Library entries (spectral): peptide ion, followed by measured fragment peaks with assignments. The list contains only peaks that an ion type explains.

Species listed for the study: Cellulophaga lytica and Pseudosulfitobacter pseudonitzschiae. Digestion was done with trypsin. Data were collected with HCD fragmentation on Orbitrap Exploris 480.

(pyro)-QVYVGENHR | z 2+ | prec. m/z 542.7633
mz: 101.071, int: 49 immonium Q
mz: 110.071, int: 113 immonium H
mz: 129.102, int: 225 internal VG-CO
mz: 136.076, int: 587 immonium Y
mz: 157.098, int: 33 internal VG
mz: 175.119, int: 87 y(1)
mz: 183.114, int: 63 a(2)
mz: 306.646, int: 99 y(5) 2+
mz: 346.178, int: 39 a(3)
mz: 356.180, int: 130 y(6) 2+
mz: 374.171, int: 142 b(3)
mz: 426.221, int: 109 y(3)
mz: 445.244, int: 38 a(4)
mz: 473.239, int: 40 b(4)
mz: 555.262, int: 84 y(4)
mz: 594.276, int: 37 y(5)-H2O
mz: 595.262, int: 77 y(5)-NH3
mz: 612.286, int: 999 y(5)
mz: 711.353, int: 276 y(6)
Est. probability: 99%

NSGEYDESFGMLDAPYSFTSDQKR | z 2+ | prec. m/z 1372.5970
mz: 175.119, int: 219 y(1)
mz: 202.082, int: 94 b(2)
mz: 303.214, int: 57 y(2)
mz: 371.121, int: 54 b(4)-NH3
mz: 388.147, int: 196 b(4)
mz: 408.141, int: 48 internal EYD
mz: 431.273, int: 386 y(3)
mz: 534.187, int: 61 b(5)-NH3
mz: 546.302, int: 69 y(4)
mz: 551.209, int: 64 b(5)
mz: 633.334, int: 157 y(5)
mz: 648.226, int: 45 b(6)-H2O
mz: 649.214, int: 57 b(6)-NH3
mz: 666.237, int: 118 b(6)
mz: 734.381, int: 233 y(6)
mz: 777.271, int: 68 b(7)-H2O
mz: 778.257, int: 93 b(7)-NH3
mz: 795.279, int: 115 b(7)
mz: 864.296, int: 72 b(8)-H2O
mz: 865.289, int: 83 b(8)-NH3
mz: 881.452, int: 159 y(7)
mz: 968.481, int: 245 y(8)
mz: 975.466, int: 47 y(17) 2+
mz: 1011.366, int: 65 b(9)-H2O
mz: 1029.379, int: 61 b(9)
mz: 1039.986, int: 122 y(18) 2+
mz: 1068.393, int: 42 b(10)-H2O
mz: 1069.375, int: 71 b(10)-NH3
mz: 1086.401, int: 75 b(10)
mz: 1097.500, int: 56 y(19) 2+
mz: 1131.545, int: 67 y(9)
mz: 1179.025, int: 89 y(20) 2+
mz: 1199.440, int: 39 b(11)-H2O
mz: 1200.423, int: 55 b(11)-NH3
mz: 1211.570, int: 45 y(10)-NH3
mz: 1217.447, int: 78 b(11)
mz: 1228.597, int: 999 y(10)
mz: 1272.056, int: 78 y(22) 2+
mz: 1299.633, int: 794 y(11)
mz: 1315.582, int: 56 y(23) 2+
mz: 1363.594, int: 143 p-H2O 2+
mz: 1364.087, int: 400 p-NH3 2+
mz: 1414.664, int: 358 y(12)
mz: 1445.552, int: 132 b(13)
mz: 1516.587, int: 59 b(14)
mz: 1527.746, int: 231 y(13)
mz: 1658.797, int: 58 y(14)
mz: 1715.818, int: 202 y(15)
mz: 1862.886, int: 63 y(16)
mz: 1949.909, int: 54 y(17)
Est. probability: 99%

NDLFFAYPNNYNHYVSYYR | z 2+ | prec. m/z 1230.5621
mz: 120.081, int: 171 immonium F
mz: 230.078, int: 224 b(2)
mz: 235.109, int: 92 internal AY
mz: 315.167, int: 92 a(3)
mz: 343.161, int: 594 b(3)
mz: 462.234, int: 130 a(4)
mz: 490.231, int: 269 b(4)
mz: 588.282, int: 215 y(4)
mz: 637.302, int: 112 b(5)
mz: 687.354, int: 114 y(5)
mz: 708.331, int: 186 b(6)
mz: 795.367, int: 328 y(12) 2+
mz: 850.415, int: 216 y(6)
mz: 876.894, int: 189 y(13) 2+
mz: 987.478, int: 118 y(7)
mz: 1101.509, int: 111 y(8)
mz: 1264.586, int: 109 y(9)
mz: 1589.726, int: 999 y(12)
mz: 1752.802, int: 248 y(13)
mz: 1823.815, int: 107 y(14)
Est. probability: 99%

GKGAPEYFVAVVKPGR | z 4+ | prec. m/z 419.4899
mz: 102.055, int: 155 immonium E
mz: 120.081, int: 999 immonium F
mz: 136.076, int: 980 immonium Y
mz: 143.117, int: 60 internal VA-CO
mz: 171.114, int: 80 internal VA
mz: 175.120, int: 128 y(1)
mz: 206.122, int: 77 b(5) 2+
mz: 219.150, int: 160 y(6) 3+
mz: 247.145, int: 91 internal FV
mz: 270.183, int: 51 internal VAV
mz: 283.142, int: 140 internal YF-CO
mz: 311.140, int: 88 internal YF
mz: 314.182, int: 182 b(4)
mz: 318.180, int: 106 internal FVA
mz: 328.216, int: 102 y(6) 2+
mz: 329.194, int: 278 y(3)
mz: 363.736, int: 340 y(7) 2+
mz: 410.208, int: 68 internal YFV
mz: 411.230, int: 97 b(5)
mz: 413.270, int: 286 y(8) 2+
mz: 457.286, int: 230 y(4)
mz: 481.246, int: 87 internal YFVA
mz: 486.804, int: 412 y(9) 2+
mz: 522.266, int: 48 b(6)-H2O
mz: 540.278, int: 266 b(6)
mz: 556.356, int: 376 y(5)
mz: 568.333, int: 108 y(10) 2+
mz: 655.428, int: 249 y(6)
mz: 703.342, int: 82 b(7)
mz: 726.458, int: 396 y(7)
mz: 825.533, int: 77 y(8)
Est. probability: 99%